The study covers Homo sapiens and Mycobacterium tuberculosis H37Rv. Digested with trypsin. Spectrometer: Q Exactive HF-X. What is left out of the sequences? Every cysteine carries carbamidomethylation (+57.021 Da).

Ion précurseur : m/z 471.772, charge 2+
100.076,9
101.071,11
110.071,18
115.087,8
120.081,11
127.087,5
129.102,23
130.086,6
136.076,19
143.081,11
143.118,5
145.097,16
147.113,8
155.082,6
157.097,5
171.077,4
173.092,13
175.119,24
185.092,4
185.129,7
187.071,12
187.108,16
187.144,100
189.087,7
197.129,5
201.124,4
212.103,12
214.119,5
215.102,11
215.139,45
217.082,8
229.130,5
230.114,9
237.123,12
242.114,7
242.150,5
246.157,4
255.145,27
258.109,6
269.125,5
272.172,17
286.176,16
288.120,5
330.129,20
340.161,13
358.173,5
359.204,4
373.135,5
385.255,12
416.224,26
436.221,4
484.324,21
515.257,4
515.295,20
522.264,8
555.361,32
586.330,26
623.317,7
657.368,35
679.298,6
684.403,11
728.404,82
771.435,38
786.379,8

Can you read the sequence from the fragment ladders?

The precursor sits at m/z 471.772 with charge 2+, so the neutral mass is 941.529 Da.

Reading the y ions from the C-terminus, with water plus a proton (19.018) as the start:
y1 175.119: +156.101 = R
y2 272.172: +97.053 = P
y3 359.204: +87.032 = S
y4 416.224: +57.020 = G
y5 515.295: +99.071 = V
y6 586.330: +71.035 = A
y7 657.368: +71.038 = A
y8 728.404: +71.036 = A
How far from the last y ion to MH+? 214.13 = possibly L/I + T (order not shown)

b series, read from the N-terminus, beginning at a proton (1.007):
b2 215.139: +214.132 = possibly L/I + T (order not shown)
b3 286.176: +71.037 = A

These singly charged ions give only part of the sequence: <gap 214.132>AAAVGSPR.

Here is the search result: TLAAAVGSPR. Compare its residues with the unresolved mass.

- TL: calculated 214.132, observed 214.132
Calculated mass 941.529 Da; observed 941.529 Da.

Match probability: 0.99
Fragment ions:
y1	175.119
y2	272.172
y3	359.204
y4	416.224
y5	515.295
y6	586.330
y7	657.368
y8	728.404
b2	215.139
b3	286.176
y2-NH3	255.145
b2-H2O	197.129
a2	187.144
int(AA-CO)	115.087
int(VG-CO)	129.102
int(AA)	143.081
int(VG)	157.097
int(SP)	185.092
int(LA)	185.129
int(AAA)	214.119
int(GSP)	242.114
int(AAV)	242.150